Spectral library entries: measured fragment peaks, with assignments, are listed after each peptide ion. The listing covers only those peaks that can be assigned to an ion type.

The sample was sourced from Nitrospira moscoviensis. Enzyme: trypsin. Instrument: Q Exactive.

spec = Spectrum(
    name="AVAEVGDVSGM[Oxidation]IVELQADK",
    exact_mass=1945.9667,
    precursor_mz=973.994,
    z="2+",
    ms2={201.087: (1.00, "internal AE"), 371.193: (0.99, "b4"), 171.113: (0.95, "b2"), 242.150: (0.70, "b3"), 300.156: (0.57, "internal VAE"), 143.118: (0.56, "a2"), 574.321: (0.47, "y5"), 1142.607: (0.46, "y11-CH4SO"), 703.363: (0.43, "y6"), 1206.604: (0.37, "y11"), 1413.724: (0.37, "y14-CH4SO"), 272.125: (0.33, "internal VGD"), 333.178: (0.33, "y3"), 461.236: (0.33, "y4"), 343.199: (0.32, "a4"), 802.437: (0.31, "y7"), 1477.720: (0.24, "y14"), 1055.576: (0.23, "y10-CH4SO"), 444.208: (0.18, "y4-NH3"), 147.113: (0.18, "y1"), 915.519: (0.16, "y8"), 642.316: (0.14, "b7"), 262.140: (0.14, "y2"), 1119.576: (0.14, "y10"), 442.268: (0.14, "a5"), 470.263: (0.13, "b5"), 229.118: (0.12, "internal EV"), 201.124: (0.12, "internal EV-CO"), 173.093: (0.11, "internal AE-CO"), 428.217: (0.11, "internal LQAD"), 443.230: (0.11, "y4-H2O"), 1241.679: (0.11, "y12-CH4SO"), 353.184: (0.09, "b4-H2O"), 292.099: (0.08, "internal SGM[Oxidation]"), 282.146: (0.08, "internal VAE-H2O"), 399.226: (0.08, "internal VAEV"), 405.180: (0.08, "internal SGM[Oxidation]I"), 1305.663: (0.07, "y12"), 244.131: (0.07, "y2-H2O"), 211.108: (0.07, "internal EV-H2O"), 187.108: (0.07, "internal VS"), 998.554: (0.07, "y9-CH4SO"), 357.176: (0.06, "internal AEVG"), 685.353: (0.06, "y6-H2O"), 401.167: (0.06, "internal EVGD"), 1356.704: (0.05, "y13-CH4SO"), 342.204: (0.05, "internal IVE")}
)
Confidence: 0.99

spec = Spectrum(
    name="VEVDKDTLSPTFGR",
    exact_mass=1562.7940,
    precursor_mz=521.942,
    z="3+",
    ms2={577.311: (1.00, "y5"), 201.124: (0.99, "a2"), 229.119: (0.62, "b2"), 664.344: (0.52, "y6"), 480.258: (0.50, "y4"), 120.081: (0.44, "imm. F"), 289.159: (0.34, "y5++"), 175.120: (0.33, "y1"), 379.210: (0.30, "y3"), 244.129: (0.20, "internal DK"), 171.113: (0.18, "internal PT-CO"), 993.498: (0.16, "y9"), 878.478: (0.16, "y8"), 777.427: (0.12, "y7"), 232.142: (0.11, "y2"), 199.108: (0.11, "internal PT"), 787.387: (0.11, "b7"), 158.092: (0.10, "y1-NH3"), 181.097: (0.09, "internal PT-H2O"), 157.097: (0.08, "internal SP-CO"), 359.158: (0.08, "internal DKD"), 433.211: (0.08, "internal SPTF"), 458.227: (0.07, "internal VDKD"), 215.115: (0.07, "y2-NH3"), 205.098: (0.07, "internal FG"), 769.375: (0.07, "b7-H2O"), 346.177: (0.06, "internal PTF"), 362.183: (0.06, "y3-NH3"), 975.487: (0.06, "y9-H2O"), 686.342: (0.06, "b6"), 646.326: (0.06, "y6-H2O"), 185.092: (0.05, "internal SP"), 462.246: (0.05, "y4-H2O"), 860.470: (0.05, "y8-H2O"), 561.306: (0.05, "y10++"), 647.320: (0.05, "y6-NH3"), 112.087: (0.05, "imm. R-NH3"), 157.109: (0.05, "y1-H2O"), 211.108: (0.04, "b2-H2O")}
)
Confidence: 0.99

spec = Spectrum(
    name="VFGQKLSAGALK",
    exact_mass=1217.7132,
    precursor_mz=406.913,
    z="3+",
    ms2={86.097: (1.00, "imm. L/I"), 120.081: (0.98, "imm. F"), 129.103: (0.70, "y1-H2O"), 219.149: (0.27, "a2"), 147.113: (0.26, "y1"), 130.087: (0.17, "y1-NH3"), 101.072: (0.16, "imm. Q"), 659.408: (0.12, "y7"), 546.324: (0.11, "y6"), 787.502: (0.09, "y8"), 388.256: (0.06, "y4"), 260.197: (0.06, "y2"), 272.150: (0.05, "b5-NH3++"), 247.145: (0.05, "b2"), 287.136: (0.05, "internal SAGA"), 394.255: (0.04, "y8++"), 486.796: (0.04, "y10++"), 528.318: (0.03, "y6-H2O")}
)
Confidence: 0.99

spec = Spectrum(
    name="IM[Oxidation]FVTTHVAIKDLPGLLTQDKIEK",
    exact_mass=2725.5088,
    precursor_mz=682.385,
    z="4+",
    ms2={861.470: (1.00, "y7"), 261.127: (0.92, "b2"), 1241.706: (0.79, "y11"), 197.129: (0.65, "b2-CH4SO"), 621.362: (0.46, "y11++"), 357.213: (0.45, "internal IKD"), 974.548: (0.42, "y8"), 268.167: (0.38, "internal LPG"), 258.147: (0.33, "y2-H2O"), 408.197: (0.32, "b3"), 632.364: (0.31, "y5"), 743.408: (0.27, "b13++"), 1144.658: (0.27, "y10"), 389.245: (0.26, "y3"), 517.338: (0.25, "y4"), 431.239: (0.24, "y7++"), 945.491: (0.21, "b8"), 1016.513: (0.20, "b9"), 988.528: (0.19, "a9"), 843.465: (0.19, "y7-H2O"), 760.420: (0.19, "y6"), 941.044: (0.18, "y17++"), 340.160: (0.18, "internal TTH"), 891.533: (0.17, "y16++")}
)
Confidence: 0.99